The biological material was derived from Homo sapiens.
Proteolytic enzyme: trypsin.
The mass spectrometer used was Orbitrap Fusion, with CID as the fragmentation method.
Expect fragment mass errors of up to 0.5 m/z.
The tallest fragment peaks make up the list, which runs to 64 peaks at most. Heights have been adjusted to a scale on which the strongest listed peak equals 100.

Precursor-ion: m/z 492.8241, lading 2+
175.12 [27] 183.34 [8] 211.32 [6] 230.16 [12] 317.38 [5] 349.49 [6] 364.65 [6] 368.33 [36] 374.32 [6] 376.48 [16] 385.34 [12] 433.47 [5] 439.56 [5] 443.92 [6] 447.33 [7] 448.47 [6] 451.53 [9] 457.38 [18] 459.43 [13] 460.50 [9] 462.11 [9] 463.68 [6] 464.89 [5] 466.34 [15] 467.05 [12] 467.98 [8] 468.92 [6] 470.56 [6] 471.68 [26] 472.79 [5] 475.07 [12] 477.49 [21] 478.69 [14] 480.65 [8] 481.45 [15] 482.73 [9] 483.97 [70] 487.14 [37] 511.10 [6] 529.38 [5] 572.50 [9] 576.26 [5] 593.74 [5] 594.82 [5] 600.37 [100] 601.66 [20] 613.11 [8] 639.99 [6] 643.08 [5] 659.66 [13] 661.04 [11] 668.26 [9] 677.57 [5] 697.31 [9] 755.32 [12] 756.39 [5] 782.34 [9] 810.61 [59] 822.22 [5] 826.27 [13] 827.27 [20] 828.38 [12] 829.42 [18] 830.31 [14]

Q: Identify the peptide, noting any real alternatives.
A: (tmt)-SGLIPIR
Confidence: probable, 95%

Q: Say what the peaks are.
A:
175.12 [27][y1] 183.34 [8][none] 211.32 [6][none] 230.16 [12][none] 317.38 [5][b1] 349.49 [6][none] 364.65 [6][none] 368.33 [36][none] 374.32 [6][b2] 376.48 [16][none] 385.34 [12][y3] 433.47 [5][none] 439.56 [5][none] 443.92 [6][none] 447.33 [7][none] 448.47 [6][none] 451.53 [9][none] 457.38 [18][none] 459.43 [13][a3] 460.50 [9][none] 462.11 [9][none] 463.68 [6][none] 464.89 [5][none] 466.34 [15][none] 467.05 [12][none] 467.98 [8][none] 468.92 [6][none] 470.56 [6][none] 471.68 [26][none] 472.79 [5][none] 475.07 [12][none] 477.49 [21][none] 478.69 [14][none] 480.65 [8][none] 481.45 [15][none] 482.73 [9][none] 483.97 [70][precursor-H2O++] 487.14 [37][b3] 511.10 [6][none] 529.38 [5][none] 572.50 [9][none] 576.26 [5][none] 593.74 [5][none] 594.82 [5][none] 600.37 [100][b4] 601.66 [20][none] 613.11 [8][none] 639.99 [6][none] 643.08 [5][none] 659.66 [13][none] 661.04 [11][none] 668.26 [9][y6] 677.57 [5][none] 697.31 [9][b5] 755.32 [12][none] 756.39 [5][none] 782.34 [9][none] 810.61 [59][b6] 822.22 [5][none] 826.27 [13][none] 827.27 [20][none] 828.38 [12][none] 829.42 [18][none] 830.31 [14][none]

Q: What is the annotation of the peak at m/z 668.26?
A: m/z 668.26 represents y6, namely the last 6 residues (GLIPIR), charge 1+.

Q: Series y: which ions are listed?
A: y1, y3 and y6.